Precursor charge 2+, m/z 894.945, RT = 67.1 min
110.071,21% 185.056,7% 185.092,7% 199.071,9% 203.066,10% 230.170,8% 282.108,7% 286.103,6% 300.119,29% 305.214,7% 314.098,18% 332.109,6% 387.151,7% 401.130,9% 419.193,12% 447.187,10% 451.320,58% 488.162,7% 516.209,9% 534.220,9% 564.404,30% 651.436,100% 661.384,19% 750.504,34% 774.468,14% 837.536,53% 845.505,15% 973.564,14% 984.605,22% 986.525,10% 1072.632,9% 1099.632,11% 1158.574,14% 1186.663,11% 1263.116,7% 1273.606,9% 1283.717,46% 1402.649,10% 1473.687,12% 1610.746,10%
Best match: DSESSPSDFSVSLK[TMTpro] (very strong)
PTMs: a TMTpro tag on K14
Monoisotopic mass: 1787.8750 Da
Share of listed intensity explained: 70%
Organism: Rattus norvegicus
Neutral mass: 1787.875 Da
Identified fragments:
b2-H2O	185.06
int SP	185.09
b2	203.07
int PSD-H2O	282.11
int PSD	300.12
cleaved tag	305.21
b3-H2O	314.10
b3	332.11
int SPSD	387.15
b4-H2O	401.13
int PSDF	447.19
y1	451.32
b5-H2O	488.16
int PSDFS	534.22
y2	564.40
y3	651.44
y4	750.50
y5	837.54
y6	984.61
y7	1099.63
y8	1186.66
y9	1283.72

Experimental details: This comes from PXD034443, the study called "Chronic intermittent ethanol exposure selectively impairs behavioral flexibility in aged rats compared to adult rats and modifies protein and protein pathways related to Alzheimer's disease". The sample analysed here came from Rattus norvegicus. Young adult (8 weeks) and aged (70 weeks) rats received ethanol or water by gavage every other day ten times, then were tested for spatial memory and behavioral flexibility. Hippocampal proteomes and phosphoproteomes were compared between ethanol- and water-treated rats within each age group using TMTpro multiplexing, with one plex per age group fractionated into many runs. Experimental condition: material: hippocampus; time: young adult (8 weeks old at start); tmt mix: ethanol gavage and water gavage rats; fraction: 15. The peptides come from proteins digested with trypsin. MS/MS acquired on Q Exactive HF.